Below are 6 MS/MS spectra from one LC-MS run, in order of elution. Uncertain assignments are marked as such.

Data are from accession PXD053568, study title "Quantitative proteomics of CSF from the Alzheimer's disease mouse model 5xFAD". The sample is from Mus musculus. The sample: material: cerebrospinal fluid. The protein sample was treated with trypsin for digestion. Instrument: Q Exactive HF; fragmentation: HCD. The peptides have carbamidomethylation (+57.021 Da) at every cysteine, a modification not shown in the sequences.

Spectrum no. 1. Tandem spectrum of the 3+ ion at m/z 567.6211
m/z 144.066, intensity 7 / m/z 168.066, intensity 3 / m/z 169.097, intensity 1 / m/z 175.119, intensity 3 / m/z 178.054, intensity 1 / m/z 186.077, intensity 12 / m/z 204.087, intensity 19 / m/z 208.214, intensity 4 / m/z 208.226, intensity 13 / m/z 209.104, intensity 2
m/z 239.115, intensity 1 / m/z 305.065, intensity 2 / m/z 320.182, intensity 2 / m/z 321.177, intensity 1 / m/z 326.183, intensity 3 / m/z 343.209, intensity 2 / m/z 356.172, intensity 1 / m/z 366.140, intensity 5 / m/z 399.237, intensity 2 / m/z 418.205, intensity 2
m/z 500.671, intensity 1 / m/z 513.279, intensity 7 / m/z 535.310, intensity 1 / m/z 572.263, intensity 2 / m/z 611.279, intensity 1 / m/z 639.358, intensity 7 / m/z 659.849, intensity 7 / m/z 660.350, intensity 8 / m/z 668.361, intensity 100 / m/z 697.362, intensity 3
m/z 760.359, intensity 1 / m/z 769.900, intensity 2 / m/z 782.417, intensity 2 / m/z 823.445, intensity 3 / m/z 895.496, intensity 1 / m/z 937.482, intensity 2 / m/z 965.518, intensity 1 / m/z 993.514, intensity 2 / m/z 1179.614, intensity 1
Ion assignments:
| m/z | ion |
|---|---|
| 175.12 | y1 +R |
| 343.21 | y3 +PA |
| 639.36 | y6 +PQA |
| 320.18 | y6^2 |
| 823.45 | y8 +PS |
| 937.48 | y9 +N |
| 1179.61 | y11 +LE |
| 399.24 | b3 +RLE |
| 513.28 | b4 +N |
| 697.36 | b6 +PS |
| 993.51 | b9 +PQA |
| 326.18 | y3-NH3 |
| 965.52 | a9 |
| 144.07 | oxonium HexNAc fragment |
| 168.07 | oxonium HexNAc-2H2O |
| 186.08 | oxonium HexNAc-H2O |
| 204.09 | oxonium HexNAc |
| 366.14 | oxonium HexHexNAc |
| 668.36 | Y0^2 |
| 769.90 | Y1^2 |
| 169.10 | AP internal |
Match: RLENPS[Glycan:O-HexNAc1Hex1]PQAPAR (0.90)
Bonds covered: 6 of 11
Protein: ProSAAS (Pcsk1n, Q9QXV0)
Residues whose order the peaks leave open: L2-E3, P5-S6, P7-A9, P10-A11

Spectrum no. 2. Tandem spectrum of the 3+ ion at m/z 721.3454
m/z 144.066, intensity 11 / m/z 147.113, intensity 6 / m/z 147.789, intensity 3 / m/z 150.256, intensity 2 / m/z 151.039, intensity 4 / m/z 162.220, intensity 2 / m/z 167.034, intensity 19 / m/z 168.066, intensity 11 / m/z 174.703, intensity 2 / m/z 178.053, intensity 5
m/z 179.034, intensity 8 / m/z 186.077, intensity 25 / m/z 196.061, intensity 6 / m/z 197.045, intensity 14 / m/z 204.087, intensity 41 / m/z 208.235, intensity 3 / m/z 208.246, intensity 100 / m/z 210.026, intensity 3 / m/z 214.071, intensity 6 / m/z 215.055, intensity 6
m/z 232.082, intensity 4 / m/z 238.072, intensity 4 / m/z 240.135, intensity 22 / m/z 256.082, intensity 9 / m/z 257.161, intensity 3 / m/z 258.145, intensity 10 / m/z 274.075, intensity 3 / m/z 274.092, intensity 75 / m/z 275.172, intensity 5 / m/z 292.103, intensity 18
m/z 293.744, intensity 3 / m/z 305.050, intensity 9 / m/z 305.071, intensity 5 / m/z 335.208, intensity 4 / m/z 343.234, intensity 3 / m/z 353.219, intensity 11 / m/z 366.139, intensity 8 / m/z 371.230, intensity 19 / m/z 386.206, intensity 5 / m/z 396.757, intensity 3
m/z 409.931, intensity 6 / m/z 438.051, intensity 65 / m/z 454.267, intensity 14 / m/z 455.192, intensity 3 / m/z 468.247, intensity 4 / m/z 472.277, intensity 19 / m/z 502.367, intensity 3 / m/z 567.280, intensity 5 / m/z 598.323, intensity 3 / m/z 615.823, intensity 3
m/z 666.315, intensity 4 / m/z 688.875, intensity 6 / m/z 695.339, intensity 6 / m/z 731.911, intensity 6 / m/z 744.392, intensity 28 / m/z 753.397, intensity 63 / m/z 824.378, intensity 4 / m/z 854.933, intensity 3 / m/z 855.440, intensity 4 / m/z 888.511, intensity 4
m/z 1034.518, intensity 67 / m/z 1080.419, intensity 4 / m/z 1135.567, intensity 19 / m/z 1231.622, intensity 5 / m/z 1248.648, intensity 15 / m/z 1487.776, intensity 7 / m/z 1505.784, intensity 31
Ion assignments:
| m/z | ion |
|---|---|
| 147.11 | y1 +K |
| 275.17 | y2 +Q |
| 567.28 | y4 +YE |
| 695.34 | y5 +Q |
| 824.38 | y6 +E |
| 1034.52 | y8 +PL |
| 1135.57 | y9 +T |
| 1248.65 | y10 +L |
| 688.88 | y11^2 +K |
| 258.15 | b2 +EK |
| 371.23 | b3 +L |
| 472.28 | b4 +T |
| 1231.62 | b10 |
| 257.16 | y2-H2O |
| 386.21 | y3-H2O |
| 615.82 | y10-H2O^2 |
| 240.14 | b2-H2O |
| 353.22 | b3-H2O |
| 454.27 | b4-H2O |
| 343.23 | a3 |
| 144.07 | oxonium HexNAc fragment |
| 168.07 | oxonium HexNAc-2H2O |
| 186.08 | oxonium HexNAc-H2O |
| 204.09 | oxonium HexNAc |
| 274.09 | oxonium NeuAc-H2O |
| 292.10 | oxonium NeuAc |
| 366.14 | oxonium HexHexNAc |
| 753.40 | Y0^2 |
| 854.93 | Y1^2 |
| 1505.78 | Y0 |
| 468.25 | PLEQ internal |
| 855.44 | Y1^2 isotope |
Match: EKLT[Glycan:O-HexNAc1Hex1NeuAc1]PLEQYEQK (0.90)
Bonds covered: 9 of 11
Protein: Amyloid beta precursor like protein 1 (Aplp1, Q03157)
Residues whose order the peaks leave open: P5-L6, Y9-E10

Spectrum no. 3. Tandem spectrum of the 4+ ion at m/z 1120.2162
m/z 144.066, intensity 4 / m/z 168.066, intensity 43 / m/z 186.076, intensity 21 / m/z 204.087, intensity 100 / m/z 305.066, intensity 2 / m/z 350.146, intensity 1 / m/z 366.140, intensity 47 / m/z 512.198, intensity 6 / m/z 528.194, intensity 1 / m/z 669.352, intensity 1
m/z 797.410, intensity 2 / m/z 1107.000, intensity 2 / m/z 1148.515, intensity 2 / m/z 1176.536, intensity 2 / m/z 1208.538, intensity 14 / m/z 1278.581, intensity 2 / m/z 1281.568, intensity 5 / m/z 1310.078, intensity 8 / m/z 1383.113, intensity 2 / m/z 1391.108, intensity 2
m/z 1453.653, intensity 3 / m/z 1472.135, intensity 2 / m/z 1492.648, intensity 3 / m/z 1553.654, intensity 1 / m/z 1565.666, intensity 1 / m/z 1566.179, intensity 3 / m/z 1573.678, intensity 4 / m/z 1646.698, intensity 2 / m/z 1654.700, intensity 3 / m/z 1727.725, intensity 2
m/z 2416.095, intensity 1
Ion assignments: no assignments
Match: no peptide assigned

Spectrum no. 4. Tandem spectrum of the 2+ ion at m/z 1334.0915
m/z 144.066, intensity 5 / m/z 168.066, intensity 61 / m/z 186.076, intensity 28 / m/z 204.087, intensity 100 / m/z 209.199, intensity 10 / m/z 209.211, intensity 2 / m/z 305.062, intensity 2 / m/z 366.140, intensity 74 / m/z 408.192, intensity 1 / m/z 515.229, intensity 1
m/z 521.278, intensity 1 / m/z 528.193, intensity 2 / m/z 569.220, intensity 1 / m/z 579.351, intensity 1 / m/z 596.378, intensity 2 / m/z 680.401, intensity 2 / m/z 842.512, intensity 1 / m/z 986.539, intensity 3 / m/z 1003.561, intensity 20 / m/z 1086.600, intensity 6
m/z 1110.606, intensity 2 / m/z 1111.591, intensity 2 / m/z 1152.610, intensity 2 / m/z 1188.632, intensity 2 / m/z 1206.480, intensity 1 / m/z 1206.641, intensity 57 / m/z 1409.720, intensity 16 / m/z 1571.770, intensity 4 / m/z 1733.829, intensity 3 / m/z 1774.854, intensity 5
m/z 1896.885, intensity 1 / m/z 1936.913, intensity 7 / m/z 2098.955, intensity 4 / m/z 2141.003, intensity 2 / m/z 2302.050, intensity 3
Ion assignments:
| m/z | ion |
|---|---|
| 408.19 | y3 +TCK |
| 521.28 | y4 +L |
| 596.38 | b6 |
| 579.35 | b6-NH3 |
| 680.40 | b7-NH3 |
| 144.07 | oxonium HexNAc fragment |
| 168.07 | oxonium HexNAc-2H2O |
| 186.08 | oxonium HexNAc-H2O |
| 204.09 | oxonium HexNAc |
| 366.14 | oxonium HexHexNAc |
| 528.19 | oxonium Hex2HexNAc |
| 1003.56 | Y0 |
| 1206.64 | Y1 |
| 1409.72 | Y2 |
| 1571.77 | Y3 |
| 1733.83 | Y4 |
Match: AIIAN[Glycan:HexNAc5Hex4]LTCK (0.90)
Bonds covered: 2 of 8
Protein: Autotaxin (Enpp2, Q9R1E6)
Residues whose order the peaks leave open: A1-N5, T7-K9

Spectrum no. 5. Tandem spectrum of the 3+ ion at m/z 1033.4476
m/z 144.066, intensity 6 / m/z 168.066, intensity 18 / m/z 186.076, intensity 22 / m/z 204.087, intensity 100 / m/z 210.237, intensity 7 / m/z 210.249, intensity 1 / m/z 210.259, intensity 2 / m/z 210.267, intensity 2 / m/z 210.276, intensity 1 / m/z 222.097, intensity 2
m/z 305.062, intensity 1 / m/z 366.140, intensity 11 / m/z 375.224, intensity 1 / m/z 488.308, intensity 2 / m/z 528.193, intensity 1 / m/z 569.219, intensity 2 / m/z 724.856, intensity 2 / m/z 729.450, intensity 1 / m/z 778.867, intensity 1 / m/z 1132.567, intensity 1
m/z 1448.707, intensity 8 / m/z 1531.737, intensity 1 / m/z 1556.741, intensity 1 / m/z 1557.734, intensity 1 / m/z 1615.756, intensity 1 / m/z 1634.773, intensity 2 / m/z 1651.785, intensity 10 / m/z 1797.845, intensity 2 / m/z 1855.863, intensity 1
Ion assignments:
| m/z | ion |
|---|---|
| 375.22 | y3 +EVK |
| 488.31 | y4 +I |
| 729.45 | y6 +LQ |
| 1132.57 | y9 +CQD |
| 144.07 | oxonium HexNAc fragment |
| 168.07 | oxonium HexNAc-2H2O |
| 186.08 | oxonium HexNAc-H2O |
| 204.09 | oxonium HexNAc |
| 366.14 | oxonium HexHexNAc |
| 528.19 | oxonium Hex2HexNAc |
| 724.86 | Y0^2 |
| 1448.71 | Y0 |
| 1651.79 | Y1 |
| 1797.85 | Y1+Fuc |
Match: N[Glycan:HexNAc5Hex3Fuc1]TTCQDLQIEVK at M+2 (0.90)
Bonds covered: 4 of 11
Residues whose order the peaks leave open: N1-T3, C4-D6, L7-Q8, E10-K12

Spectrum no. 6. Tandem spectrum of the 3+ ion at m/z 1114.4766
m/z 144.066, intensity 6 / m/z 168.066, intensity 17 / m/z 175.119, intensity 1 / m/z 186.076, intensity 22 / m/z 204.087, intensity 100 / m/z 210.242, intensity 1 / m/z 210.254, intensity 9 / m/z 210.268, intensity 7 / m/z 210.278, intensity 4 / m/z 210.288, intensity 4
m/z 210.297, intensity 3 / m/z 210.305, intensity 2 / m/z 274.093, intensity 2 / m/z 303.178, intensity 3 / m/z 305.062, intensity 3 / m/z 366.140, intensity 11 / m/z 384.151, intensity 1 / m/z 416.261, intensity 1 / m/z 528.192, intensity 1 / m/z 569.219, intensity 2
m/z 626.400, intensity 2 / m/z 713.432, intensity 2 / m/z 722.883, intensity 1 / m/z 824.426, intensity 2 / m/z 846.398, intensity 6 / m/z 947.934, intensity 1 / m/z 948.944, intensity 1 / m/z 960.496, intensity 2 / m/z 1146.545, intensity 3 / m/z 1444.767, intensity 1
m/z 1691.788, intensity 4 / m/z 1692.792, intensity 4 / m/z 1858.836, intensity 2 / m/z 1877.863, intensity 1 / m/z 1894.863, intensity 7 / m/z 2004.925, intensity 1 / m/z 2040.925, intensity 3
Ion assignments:
| m/z | ion |
|---|---|
| 175.12 | y1 +R |
| 303.18 | y2 +Q |
| 416.26 | y3 +I |
| 626.40 | y5 +PL |
| 713.43 | y6 +S |
| 960.50 | y8 +SC |
| 144.07 | oxonium HexNAc fragment |
| 168.07 | oxonium HexNAc-2H2O |
| 186.08 | oxonium HexNAc-H2O |
| 204.09 | oxonium HexNAc |
| 366.14 | oxonium HexHexNAc |
| 528.19 | oxonium Hex2HexNAc |
| 846.40 | Y0^2 |
| 947.93 | Y1^2 |
| 1691.79 | Y0 |
| 1894.86 | Y1 |
| 2040.93 | Y1+Fuc |
| 1692.79 | Y0 isotope |
Match: N[Glycan:HexNAc5Hex3Fuc1]GTCLGESCSPLIQR at M+2 (0.90)
Bonds covered: 6 of 14
Protein: Prosaposin receptor GPR37 (Gpr37, Q9QY42)
Residues whose order the peaks leave open: N1-E7, S8-C9, P11-L12